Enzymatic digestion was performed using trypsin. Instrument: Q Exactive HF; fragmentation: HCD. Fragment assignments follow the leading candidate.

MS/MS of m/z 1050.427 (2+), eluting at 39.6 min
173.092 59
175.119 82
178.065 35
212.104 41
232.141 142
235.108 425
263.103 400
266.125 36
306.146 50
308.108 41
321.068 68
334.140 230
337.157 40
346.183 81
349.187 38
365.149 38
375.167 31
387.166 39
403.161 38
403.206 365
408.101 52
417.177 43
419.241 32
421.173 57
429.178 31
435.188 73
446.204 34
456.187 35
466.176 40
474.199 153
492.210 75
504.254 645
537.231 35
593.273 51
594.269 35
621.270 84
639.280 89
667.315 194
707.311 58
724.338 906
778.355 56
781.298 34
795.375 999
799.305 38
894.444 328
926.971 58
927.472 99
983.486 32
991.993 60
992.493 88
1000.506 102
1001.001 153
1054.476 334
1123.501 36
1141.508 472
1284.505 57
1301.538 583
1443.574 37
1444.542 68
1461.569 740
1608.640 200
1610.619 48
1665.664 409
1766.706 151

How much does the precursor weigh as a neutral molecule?
The m/z less the proton mass (1.00728), all multiplied by 2, is 2098.839 Da.

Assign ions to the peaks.
m/z 795.375: y8
m/z 724.338: y7
m/z 1461.569: y13
m/z 504.254: y5
m/z 1301.538: y12
m/z 1141.508: y11
m/z 235.108: a2
m/z 1665.664: y15
m/z 263.103: b2
m/z 403.206: y4
m/z 1054.476: y10
m/z 894.444: y9
m/z 334.140: b3
m/z 1608.640: y14
m/z 667.315: y6
m/z 474.199: b5-H2O
m/z 1766.706: y16
m/z 232.141: y2
m/z 639.280: b6
m/z 621.270: b6-H2O
m/z 175.119: y1
m/z 346.183: y3
m/z 492.210: b5
m/z 435.188: b4
m/z 321.068: int C[+57.0215]C[+57.0215]
m/z 1444.542: y13-NH3
m/z 173.092: int AT
m/z 707.311: y7-NH3
m/z 1284.505: y12-NH3
m/z 778.355: y8-NH3
m/z 408.101: int C[+57.0215]C[+57.0215]S
m/z 306.146: a3
m/z 417.177: b4-H2O
m/z 308.108: int FC[+57.0215]
m/z 466.176: int TGFC[+57.0215]
m/z 799.305: b7
m/z 1123.501: y11-H2O
m/z 781.298: b7-H2O

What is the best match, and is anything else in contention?
DFATGFC[+57.0215]C[+57.0215]SC[+57.0215]VAGYTGNGR
Certainty: very high, 99%
Other candidates: none in contention